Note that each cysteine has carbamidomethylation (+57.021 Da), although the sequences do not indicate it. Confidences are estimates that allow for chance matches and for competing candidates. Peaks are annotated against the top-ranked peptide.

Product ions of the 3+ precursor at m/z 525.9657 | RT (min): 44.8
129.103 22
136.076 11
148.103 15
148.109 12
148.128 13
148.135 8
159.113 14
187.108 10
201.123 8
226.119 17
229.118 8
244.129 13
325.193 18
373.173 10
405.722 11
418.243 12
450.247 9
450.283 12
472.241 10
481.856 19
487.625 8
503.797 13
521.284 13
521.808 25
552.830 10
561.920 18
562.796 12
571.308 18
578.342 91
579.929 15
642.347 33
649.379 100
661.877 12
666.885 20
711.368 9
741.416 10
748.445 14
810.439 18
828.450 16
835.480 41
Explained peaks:
- 450.283: y(3)
- 578.342: y(5)
- 649.379: y(6)
- 325.193: y(6)++
- 748.445: y(7)
- 835.480: y(8)
- 418.243: y(8)++
- 552.830: y(11)++
- 666.885: y(13)++
- 487.625: y(14)+++
- 244.129: b(2)
- 373.173: b(3)
- 472.241: b(4)
- 571.308: b(5)
- 642.347: b(6)
- 741.416: b(7)
- 828.450: b(8)
- 129.103: y(1)-H2O
- 226.119: b(2)-H2O
- 810.439: b(8)-H2O
- 405.722: b(8)-H2O++
- 159.113: internal VS-CO
- 187.108: internal VS
- 201.123: internal EV-CO
- 229.118: internal EV
Peptide: DKEVVAVSVAGAFRK
Confidence: almost certain
Molecular formula: C70H118N20O21
Calculated mass: 1574.8780 Da
Bond coverage: 11 of 14
Species: Homo sapiens
Precursor neutral mass: 1574.875 Da

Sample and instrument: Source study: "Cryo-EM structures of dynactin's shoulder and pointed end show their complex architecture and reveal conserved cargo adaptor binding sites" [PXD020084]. The material is from Homo sapiens. Sample conditions: run type: fraction series; material: purified dynactin complex from brain; treatment: BS3 crosslinking; dose: 1.5 mM BS3; time: 2 hours crosslinking at 4 °C; extract: strong cation exchange crosslink enrichment; fraction: SCX fractions 20-21. The proteins had been digested by trypsin. Recorded on Orbitrap Fusion Lumos.